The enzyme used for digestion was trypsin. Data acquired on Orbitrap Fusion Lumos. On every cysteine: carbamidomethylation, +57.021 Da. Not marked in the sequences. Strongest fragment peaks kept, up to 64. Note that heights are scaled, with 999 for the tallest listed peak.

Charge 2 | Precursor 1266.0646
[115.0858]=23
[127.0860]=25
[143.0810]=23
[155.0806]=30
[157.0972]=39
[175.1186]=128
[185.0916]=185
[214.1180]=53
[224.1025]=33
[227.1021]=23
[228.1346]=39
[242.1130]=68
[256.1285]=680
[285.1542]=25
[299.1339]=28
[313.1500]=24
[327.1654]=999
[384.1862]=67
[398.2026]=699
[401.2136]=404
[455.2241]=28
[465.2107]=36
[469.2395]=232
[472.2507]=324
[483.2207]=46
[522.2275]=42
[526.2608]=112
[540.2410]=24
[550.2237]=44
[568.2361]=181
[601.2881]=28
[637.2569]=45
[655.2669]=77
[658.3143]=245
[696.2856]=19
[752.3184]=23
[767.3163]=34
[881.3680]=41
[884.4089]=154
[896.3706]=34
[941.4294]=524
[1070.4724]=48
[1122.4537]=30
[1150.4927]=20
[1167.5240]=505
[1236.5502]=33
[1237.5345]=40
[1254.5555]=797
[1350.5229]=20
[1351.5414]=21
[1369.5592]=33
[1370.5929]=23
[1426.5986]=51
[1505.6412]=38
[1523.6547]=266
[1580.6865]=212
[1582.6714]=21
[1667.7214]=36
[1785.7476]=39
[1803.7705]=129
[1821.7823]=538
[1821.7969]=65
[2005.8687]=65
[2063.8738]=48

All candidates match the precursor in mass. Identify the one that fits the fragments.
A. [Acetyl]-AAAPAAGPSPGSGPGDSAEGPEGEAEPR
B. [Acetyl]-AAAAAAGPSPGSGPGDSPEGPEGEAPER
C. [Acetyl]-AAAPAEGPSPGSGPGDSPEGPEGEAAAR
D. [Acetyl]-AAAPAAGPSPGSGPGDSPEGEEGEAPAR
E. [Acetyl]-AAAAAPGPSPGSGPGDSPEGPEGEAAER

Option: B; peptide: [Acetyl]-AAAAAAGPSPGSGPGDSPEGPEGEAPER. The matched b and y ions number 10 for A, 22 for B, 3 for C, 3 for D and 5 for E.

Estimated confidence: 0.99
Assigned peaks:
- b4, 327.1654
- y12, 1254.5555
- b5, 398.2026
- b3, 256.1285
- y19, 1821.7823
- y9, 941.4294
- y11, 1167.5240
- y3, 401.2136
- y4, 472.2507
- y15, 1523.6547
- y6, 658.3143
- b6, 469.2395
- y16, 1580.6865
- b2, 185.0916
- y8, 884.4089
- y19-H2O, 1803.7705
- y1, 175.1186
- b7, 526.2608
- int. GPS, 242.1130
- y3-NH3, 384.1862
- y21, 2005.8687
- int. AAA, 214.1180
- y14, 1426.5986
- y10, 1070.4724
- int. PSPGSG, 483.2207
- y12-NH3, 1237.5345
- a3, 228.1346
- a2, 157.0972
- y15-H2O, 1505.6412
- y17, 1667.7214
- int. GPS-H2O, 224.1025
- y12-H2O, 1236.5502
- int. GP, 155.0806
- int. PGSG, 299.1339
- y5, 601.2881
- y4-NH3, 455.2241
- int. GP-CO, 127.0860
- int. AAAA, 285.1542
- int. AGPS, 313.1500
- int. AA-CO, 115.0858
- int. PE, 227.1021
- int. AA, 143.0810
- y11-NH3, 1150.4927